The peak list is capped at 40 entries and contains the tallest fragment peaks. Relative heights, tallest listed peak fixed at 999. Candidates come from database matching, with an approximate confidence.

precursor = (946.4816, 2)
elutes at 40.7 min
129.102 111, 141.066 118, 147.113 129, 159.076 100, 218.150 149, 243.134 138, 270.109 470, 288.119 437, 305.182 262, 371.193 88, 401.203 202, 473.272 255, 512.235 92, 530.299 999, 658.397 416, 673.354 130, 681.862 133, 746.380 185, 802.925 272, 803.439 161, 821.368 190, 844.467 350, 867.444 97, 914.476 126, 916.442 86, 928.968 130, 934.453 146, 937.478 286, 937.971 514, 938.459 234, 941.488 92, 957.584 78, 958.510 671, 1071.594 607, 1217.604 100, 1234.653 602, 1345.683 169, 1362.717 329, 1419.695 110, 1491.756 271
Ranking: {"GTELEQYLNWKGPASAK": "99%"}
Mods: none
Share of listed intensity explained: 88%
Backbone bonds with an ion: 13 of 16
Fragment matches:
| m/z | ion |
|---|---|
| 147.113 | y1 |
| 218.150 | y2 |
| 305.182 | y3 |
| 473.272 | y5 |
| 530.299 | y6 |
| 844.467 | y8 |
| 958.510 | y9 |
| 1071.594 | y10 |
| 1234.653 | y11 |
| 1362.717 | y12 |
| 681.862 | y12(2+) |
| 1491.756 | y13 |
| 746.380 | y13(2+) |
| 802.925 | y14(2+) |
| 867.444 | y15(2+) |
| 159.076 | b2 |
| 288.119 | b3 |
| 401.203 | b4 |
| 821.368 | b7 |
| 934.453 | b8 |
| 1419.695 | b12 |
| 129.102 | y1-18 |
| 941.488 | y9-17 |
| 1345.683 | y12-17 |
| 673.354 | y12-17(2+) |
| 141.066 | b2-18 |
| 270.109 | b3-18 |
| 512.235 | b5-18 |
| 916.442 | b8-18 |
| 937.478 | precursor-18(2+) |
| 937.971 | precursor-17(2+) |
| 243.134 | internal EL |
| 371.193 | internal LEQ |

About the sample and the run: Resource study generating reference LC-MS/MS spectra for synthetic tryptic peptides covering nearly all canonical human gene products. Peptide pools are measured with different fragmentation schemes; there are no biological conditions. The sample: run type: standard. The data were collected using HCD fragmentation. Material: synthetic peptides.